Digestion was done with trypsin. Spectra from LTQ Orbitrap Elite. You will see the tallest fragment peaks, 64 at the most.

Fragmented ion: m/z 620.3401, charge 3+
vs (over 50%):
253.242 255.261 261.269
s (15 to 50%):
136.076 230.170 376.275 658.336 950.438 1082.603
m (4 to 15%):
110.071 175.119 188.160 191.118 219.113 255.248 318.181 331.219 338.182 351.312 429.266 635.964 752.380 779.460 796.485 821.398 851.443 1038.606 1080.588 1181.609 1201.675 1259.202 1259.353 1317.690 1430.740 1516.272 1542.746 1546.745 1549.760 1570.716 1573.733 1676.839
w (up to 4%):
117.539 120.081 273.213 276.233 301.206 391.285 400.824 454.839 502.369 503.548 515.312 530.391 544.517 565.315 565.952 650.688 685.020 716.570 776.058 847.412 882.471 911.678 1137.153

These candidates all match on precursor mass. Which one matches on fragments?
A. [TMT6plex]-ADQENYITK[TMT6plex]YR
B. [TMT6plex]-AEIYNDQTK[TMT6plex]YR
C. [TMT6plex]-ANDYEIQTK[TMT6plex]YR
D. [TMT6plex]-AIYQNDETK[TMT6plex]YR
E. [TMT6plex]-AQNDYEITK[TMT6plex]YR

It is E, [TMT6plex]-AQNDYEITK[TMT6plex]YR. Matched fragment ions of the b and y series: 5 for A, 4 for B, 4 for C, 4 for D and 11 for E.

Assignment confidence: 99%
Peaks accounted for: 136.076 = Imm-Y, 175.119 = y1, 230.170 = intact tag, 273.213 = a1, 301.206 = b1, 338.182 = y2, 429.266 = b2, 515.312 = a3, 658.336 = b4, 779.460 = y4-NH3, 796.485 = y4, 821.398 = b5, 950.438 = b6, 1038.606 = y6, 1201.675 = y7, 1430.740 = y9